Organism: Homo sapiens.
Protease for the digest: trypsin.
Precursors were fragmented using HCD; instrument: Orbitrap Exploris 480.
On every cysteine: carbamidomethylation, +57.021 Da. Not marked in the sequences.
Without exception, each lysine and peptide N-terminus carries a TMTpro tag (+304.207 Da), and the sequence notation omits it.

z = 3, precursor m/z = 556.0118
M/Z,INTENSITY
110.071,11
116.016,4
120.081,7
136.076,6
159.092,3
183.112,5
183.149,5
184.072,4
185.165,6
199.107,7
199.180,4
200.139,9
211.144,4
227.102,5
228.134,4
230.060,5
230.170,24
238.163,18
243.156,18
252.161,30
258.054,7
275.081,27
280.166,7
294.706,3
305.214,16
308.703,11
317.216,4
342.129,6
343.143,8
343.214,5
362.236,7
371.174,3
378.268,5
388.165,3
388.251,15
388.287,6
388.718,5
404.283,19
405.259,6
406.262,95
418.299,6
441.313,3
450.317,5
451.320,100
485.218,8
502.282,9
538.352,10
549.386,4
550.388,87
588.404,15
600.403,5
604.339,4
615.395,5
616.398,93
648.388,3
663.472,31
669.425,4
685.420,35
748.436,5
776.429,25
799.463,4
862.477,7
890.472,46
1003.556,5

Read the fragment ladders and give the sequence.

The precursor is at m/z 556.0118, its charge is 3+, and its neutral mass is 1665.014 Da.

y series, C-terminal end first, starting from the mass of water plus a proton (19.018):
y1 451.320: +432.302 = K(+304.21)
y2 550.388: +99.068 = V
y3 663.472: +113.084 = L/I
What is left from the last y ion to MH+: 1002.55 = unidentified residues

b series, read from the N-terminus, starting from a proton (1.007):
b1 406.262: +405.255 = T with the terminal +304.21
b3 616.398: +210.136 = tentatively L/I + P, order unknown
b4 776.429: +160.031 = C(+57.02)
b5 890.472: +114.043 = N
b6 1003.556: +113.084 = L/I
What is left from the last b ion to MH+ less water: 644.45 = unidentified residues

Combined: T[gap 210.136]CNLLVK. These steps give only the mass of each gap. Mass does not tell L from I, so L stands for either.

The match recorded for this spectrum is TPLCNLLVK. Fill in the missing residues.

210.136: PL, 210.137 by calculation
The peptide's calculated mass is 1665.014 Da.

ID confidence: almost certain
Assigned peaks: y1 = 451.320 | y2 = 550.388 | y3 = 663.472 | b1 = 406.262 | b3 = 616.398 | b4 = 776.429 | b5 = 890.472 | b6 = 1003.556 | a1 = 378.268 | a3 = 588.404 | a4 = 748.436 | a5 = 862.477 | internal PL-CO = 183.149 | internal NL-CO = 200.139 | internal PL = 211.144 | internal NL = 228.134 | internal CN = 275.081 | internal PLC = 371.174 | internal LCN = 388.165 | internal PLCN = 485.218 | cleaved tag = 305.214